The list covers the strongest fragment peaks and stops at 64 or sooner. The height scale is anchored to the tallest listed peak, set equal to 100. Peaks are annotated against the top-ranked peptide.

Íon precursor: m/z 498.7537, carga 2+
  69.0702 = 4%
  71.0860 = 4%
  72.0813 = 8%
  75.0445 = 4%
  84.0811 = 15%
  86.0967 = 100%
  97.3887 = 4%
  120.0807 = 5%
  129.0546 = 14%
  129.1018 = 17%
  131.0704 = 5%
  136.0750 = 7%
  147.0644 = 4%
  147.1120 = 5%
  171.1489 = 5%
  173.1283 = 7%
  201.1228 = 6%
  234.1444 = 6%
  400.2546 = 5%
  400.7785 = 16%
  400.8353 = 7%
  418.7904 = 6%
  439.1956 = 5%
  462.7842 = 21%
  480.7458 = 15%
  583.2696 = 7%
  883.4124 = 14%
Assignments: 147.1120 = y1 +K; 234.1444 = y2 +S; 583.2696 = y5 +SFD; 883.4124 = y8 +SNV; 201.1228 = b2 +IS; 129.1018 = y1-18; 173.1283 = a2; 72.0813 = V immonium; 84.0811 = K-17 immonium; 86.0967 = L/I immonium; 120.0807 = F immonium
Leading candidate: ISNVSFDSK - 99%
Chemical formula: C43H69N11O16
Theoretical neutral mass: 995.4924 Da
Precursor error: +0.5 ppm
Cleavages seen: 5 of 8
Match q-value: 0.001
Organism: Saccharomyces cerevisiae
Observed mass: 995.493 Da

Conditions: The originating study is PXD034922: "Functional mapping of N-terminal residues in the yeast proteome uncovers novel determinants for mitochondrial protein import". The biological material was derived from Saccharomyces cerevisiae. Sample conditions: strain: BY4741; material: cells; genotype: MAK3-protein A tagged; treatment: bait Mak3p (NatC); extract: IgG affinity purification of translating ribosomes (sel-TRAP). The proteins underwent trypsin digestion. These are HCD spectra acquired on Q Exactive.